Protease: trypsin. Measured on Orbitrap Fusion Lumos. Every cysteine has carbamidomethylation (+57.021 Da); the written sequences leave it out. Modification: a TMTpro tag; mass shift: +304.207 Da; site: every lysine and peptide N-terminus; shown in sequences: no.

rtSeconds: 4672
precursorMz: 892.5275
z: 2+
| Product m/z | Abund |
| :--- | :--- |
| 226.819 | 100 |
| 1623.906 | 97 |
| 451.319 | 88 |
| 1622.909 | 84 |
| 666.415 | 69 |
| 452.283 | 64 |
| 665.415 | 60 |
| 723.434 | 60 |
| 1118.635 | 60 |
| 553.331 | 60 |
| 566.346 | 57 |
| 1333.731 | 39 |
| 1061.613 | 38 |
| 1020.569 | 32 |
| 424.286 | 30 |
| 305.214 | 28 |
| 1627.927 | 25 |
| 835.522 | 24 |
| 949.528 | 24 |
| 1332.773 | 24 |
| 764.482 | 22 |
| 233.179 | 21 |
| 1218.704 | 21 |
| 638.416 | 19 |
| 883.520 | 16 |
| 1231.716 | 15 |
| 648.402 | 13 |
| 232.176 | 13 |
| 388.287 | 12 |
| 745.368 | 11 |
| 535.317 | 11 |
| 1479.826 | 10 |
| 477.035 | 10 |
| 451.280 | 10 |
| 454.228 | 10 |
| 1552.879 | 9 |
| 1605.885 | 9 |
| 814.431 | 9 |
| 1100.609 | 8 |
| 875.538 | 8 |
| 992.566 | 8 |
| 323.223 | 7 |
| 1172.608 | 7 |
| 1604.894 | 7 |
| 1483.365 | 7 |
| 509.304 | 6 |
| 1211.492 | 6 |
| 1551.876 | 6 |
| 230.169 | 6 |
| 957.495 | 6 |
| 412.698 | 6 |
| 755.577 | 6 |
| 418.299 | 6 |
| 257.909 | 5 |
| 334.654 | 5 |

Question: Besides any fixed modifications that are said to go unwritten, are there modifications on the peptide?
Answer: No, nothing to report.

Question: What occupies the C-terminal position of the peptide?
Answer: K, lysine.

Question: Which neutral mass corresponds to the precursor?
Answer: Subtract 1.00728 from the m/z and multiply the result by 2: 1783.040 Da.

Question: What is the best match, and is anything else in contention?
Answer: FTLGPEAVVDK
Certainty: confident, 99%

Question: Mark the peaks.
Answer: 451.319 -> y1, 566.346 -> y2, 665.415 -> y3, 764.482 -> y4, 835.522 -> y5, 1061.613 -> y7, 1118.635 -> y8, 1231.716 -> y9, 1332.773 -> y10, 452.283 -> b1, 553.331 -> b2, 666.415 -> b3, 723.434 -> b4, 949.528 -> b6, 1020.569 -> b7, 1218.704 -> b9, 1333.731 -> b10, 535.317 -> b2-H2O, 648.402 -> b3-H2O, 424.286 -> a1, 638.416 -> a3, 992.566 -> a7, 883.520 -> prec-H2O++, 305.214 -> whole tag

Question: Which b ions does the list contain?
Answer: b1, b2, b3, b4, b6, b7, b9 and b10.

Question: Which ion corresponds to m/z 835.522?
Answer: m/z 835.522 is y5: the last 5 residues (AVVDK), charge 1+.